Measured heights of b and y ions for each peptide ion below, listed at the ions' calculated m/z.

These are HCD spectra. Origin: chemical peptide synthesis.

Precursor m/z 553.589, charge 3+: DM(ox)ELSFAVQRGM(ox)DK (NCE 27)
147.113 30 y1
262.140 10 y2
263.070 270 b2
392.112 190 b3
425.216 30 y7^2
460.735 60 y8^2
505.196 30 b4
534.269 160 y9^2
577.785 709 y10^2
622.298 10 y5
634.327 639 y11^2
698.848 999 y12^2
750.356 20 y6
772.366 20 y13^2
849.425 20 y7
920.462 20 y8

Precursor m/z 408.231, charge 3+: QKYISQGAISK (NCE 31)
147.113 260 y1
209.637 40 y4^2
234.145 999 y2
257.161 60 b2
347.229 350 y3
418.266 190 y4
420.224 260 b3
475.287 999 y5
533.308 50 b4
603.346 220 y6
620.340 60 b5
690.378 290 y7
803.462 70 y8

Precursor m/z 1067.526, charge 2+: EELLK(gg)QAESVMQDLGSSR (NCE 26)
175.119 120 y1
259.092 70 b2
262.151 130 y2
349.183 150 y3
372.177 290 b3
406.204 539 y4
485.261 210 b4
519.289 340 y5
634.315 400 y6
727.398 569 b5
762.374 500 y7
825.399 839 y14^2
855.457 330 b6
881.941 559 y15^2
893.415 929 y8
926.494 250 b7
938.483 529 y16^2
992.483 350 y9
1003.005 90 y17^2
1055.537 300 b8
1079.515 909 y10
1142.569 90 b9
1208.558 639 y11
1241.637 350 b10
1279.595 989 y12
1372.678 150 b11
1407.653 999 y13
1500.736 80 b12
1615.763 80 b13
1649.791 220 y14
1728.847 80 b14

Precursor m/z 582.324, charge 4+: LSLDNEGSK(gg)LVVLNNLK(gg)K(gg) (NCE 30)
201.123 380 b2
261.156 400 y1
308.692 20 y3^2
365.714 20 y4^2
422.735 20 y5^2
429.234 70 b4
479.277 60 y6^2
503.294 999 y2
528.812 30 y7^2
529.759 40 b9^2
543.277 60 b5
586.301 90 b10^2
616.378 250 y3
635.836 120 b11^2
672.320 80 b6
685.370 80 b12^2
709.390 10 y16^3
729.341 30 b7
730.421 250 y4
741.912 30 b13^2
798.933 30 b14^2
816.373 40 b8
827.984 20 y12^2
844.464 250 y5
855.955 30 b15^2
912.497 10 b16^2
957.548 100 y6
1007.040 20 y15^2
1056.616 60 y7
1058.511 70 b9
1155.684 10 y8
1171.595 60 b10
1270.664 50 b11
1369.732 20 b12

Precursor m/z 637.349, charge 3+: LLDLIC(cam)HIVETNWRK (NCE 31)
227.175 160 b2
342.202 190 b3
455.286 30 b4
489.293 10 y3
591.823 80 y9^2
603.336 30 y4
671.838 220 y10^2
704.384 70 y5
728.380 180 y11^2
784.922 180 y12^2
804.416 20 b13^2
833.426 170 y6
842.435 999 y13^2
865.460 30 b7
898.977 240 y14^2
932.495 170 y7
1045.579 80 y8
1182.638 50 y9
1342.668 30 y10

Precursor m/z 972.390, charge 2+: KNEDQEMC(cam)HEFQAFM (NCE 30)
150.058 70 y1
243.145 80 b2
297.127 200 y2
368.164 30 y3
372.188 100 b3
487.215 280 b4
496.222 50 y4
586.727 200 b9^2
615.273 40 b5
651.248 689 b10^2
724.782 430 b11^2
744.316 80 b6
788.811 999 b12^2
824.330 969 b13^2
875.356 200 b7
897.864 370 b14^2
909.392 80 y7
1035.387 120 b8
1069.423 50 y8
1172.446 110 b9
1200.464 40 y9
1301.489 120 b10
1448.557 60 b11

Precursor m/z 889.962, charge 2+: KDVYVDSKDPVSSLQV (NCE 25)
244.129 110 b2
246.145 240 y2
343.198 130 b3
506.261 110 b4
533.293 80 y5
605.329 220 b5
623.819 50 b11^2
720.356 180 b6
729.414 230 y7
767.393 410 b14^2
807.388 50 b7
831.423 999 b15^2
844.441 50 y8
935.483 90 b8
1050.510 290 b9
1059.568 140 y10
1174.595 130 y11
1246.631 130 b11
1273.663 70 y12
1436.727 60 y13

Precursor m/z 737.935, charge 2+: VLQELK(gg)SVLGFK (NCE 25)
147.113 290 y1
213.160 280 b2
294.181 90 y2
341.218 360 b3
351.203 639 y3
464.287 290 y4
470.261 320 b4
563.355 120 y5
583.345 250 b5
631.859 999 y10^2
650.387 539 y6
664.882 90 b11^2
688.401 599 y11^2
825.483 340 b6
892.525 639 y7
1005.609 579 y8
1011.583 90 b8
1124.667 430 b9
1134.652 899 y9
1181.689 100 b10
1262.710 569 y10
1328.757 100 b11

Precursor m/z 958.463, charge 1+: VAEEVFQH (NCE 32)
156.077 999 y1
171.113 190 b2
284.135 270 y2
300.155 350 b3
429.198 969 b4
431.204 519 y3
528.266 410 b5
530.272 170 y4
675.335 180 b6
788.357 150 y6

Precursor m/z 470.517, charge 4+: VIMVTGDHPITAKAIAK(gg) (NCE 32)
213.160 809 b2
261.156 559 y1
332.193 500 y2
344.200 120 b3
426.910 40 y11^3
445.277 90 y3
516.314 80 y4
532.284 70 b10^2
582.348 170 y10^2
639.862 190 y11^2
644.409 60 y5
668.373 150 y12^2
718.896 999 y13^2
768.431 390 y14^2
816.494 140 y7
833.951 90 y15^2
929.578 80 y8
1026.631 470 y9

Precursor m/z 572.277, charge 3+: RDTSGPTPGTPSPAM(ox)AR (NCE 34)
175.119 80 y1
246.156 30 y2
272.135 20 b2
281.144 230 y5^2
324.660 40 y6^2
358.172 60 b7^2
373.183 270 b3
393.191 80 y3
423.711 20 y8^2
435.209 50 b9^2
460.215 60 b4
464.229 50 y4
485.733 20 b10^2
500.748 70 y10^2
517.237 470 b5
561.281 490 y5
648.313 230 y6
715.337 999 b7
745.366 839 y7
846.414 50 y8
869.411 160 b9
903.435 80 y9
970.459 180 b10
1000.488 70 y10

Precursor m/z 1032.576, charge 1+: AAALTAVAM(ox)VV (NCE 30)
214.119 300 b3
327.203 175 b4
364.190 237 y3
428.250 524 b5
499.287 999 b6
598.356 737 b7
669.393 587 b8
816.428 325 b9
915.497 162 b10

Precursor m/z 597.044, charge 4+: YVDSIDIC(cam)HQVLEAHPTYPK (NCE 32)
147.113 180 y1
244.166 599 y2
263.139 470 b2
371.698 180 y6^2
378.166 150 b3
407.229 240 y3
473.917 30 y12^3
508.277 40 y4
564.956 150 y14^3
577.814 50 y10^2
603.298 210 y15^3
605.329 999 y5
640.993 220 y16^3
670.003 130 y17^3
708.346 649 y18^3
710.373 370 y12^2
742.388 160 y6
790.388 420 y13^2
813.425 220 y7
846.930 200 y14^2
904.443 789 y15^2
942.468 230 y8
960.985 180 y16^2
1004.501 120 y17^2
1055.552 250 y9
1154.620 110 y10
1282.679 50 y11

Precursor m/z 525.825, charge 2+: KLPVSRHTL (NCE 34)
233.150 30 y2
242.186 150 b2
370.208 10 y3
405.235 889 y7^2
460.277 20 b8^2
461.777 70 y8^2
613.342 100 y5
712.410 60 y6
809.463 999 y7
922.547 80 y8